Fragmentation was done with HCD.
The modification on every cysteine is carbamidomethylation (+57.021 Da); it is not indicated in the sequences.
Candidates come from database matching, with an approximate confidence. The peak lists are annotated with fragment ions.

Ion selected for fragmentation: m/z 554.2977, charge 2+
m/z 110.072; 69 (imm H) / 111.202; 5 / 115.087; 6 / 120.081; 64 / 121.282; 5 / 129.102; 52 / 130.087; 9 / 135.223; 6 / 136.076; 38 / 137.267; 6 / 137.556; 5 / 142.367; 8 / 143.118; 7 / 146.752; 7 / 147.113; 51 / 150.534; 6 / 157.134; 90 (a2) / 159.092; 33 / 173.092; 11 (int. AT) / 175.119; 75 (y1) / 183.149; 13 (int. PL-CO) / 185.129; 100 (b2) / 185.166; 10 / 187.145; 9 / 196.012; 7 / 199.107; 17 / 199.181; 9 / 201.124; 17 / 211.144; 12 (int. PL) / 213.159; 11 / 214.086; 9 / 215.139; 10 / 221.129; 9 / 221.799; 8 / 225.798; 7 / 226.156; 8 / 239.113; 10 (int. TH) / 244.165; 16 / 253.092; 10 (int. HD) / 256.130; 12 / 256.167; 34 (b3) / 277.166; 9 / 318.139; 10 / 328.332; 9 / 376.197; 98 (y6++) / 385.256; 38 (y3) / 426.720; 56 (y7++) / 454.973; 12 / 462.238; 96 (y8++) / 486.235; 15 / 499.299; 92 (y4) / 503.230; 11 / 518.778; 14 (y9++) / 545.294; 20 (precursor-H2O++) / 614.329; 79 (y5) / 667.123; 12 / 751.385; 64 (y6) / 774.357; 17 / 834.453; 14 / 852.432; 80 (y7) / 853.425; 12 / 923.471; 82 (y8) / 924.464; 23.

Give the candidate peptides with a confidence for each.
ALATHDNPLR (firm, 99%)

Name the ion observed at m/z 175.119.
m/z 175.119 = y1; the last residue (R), charge 1+.

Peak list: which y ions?
y1, y3, y4, y5, y6, y7, y8 and y9.

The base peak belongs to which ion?
m/z 185.129 = b2; the first 2 residues (AL), charge 1+.

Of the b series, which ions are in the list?
b2 and b3.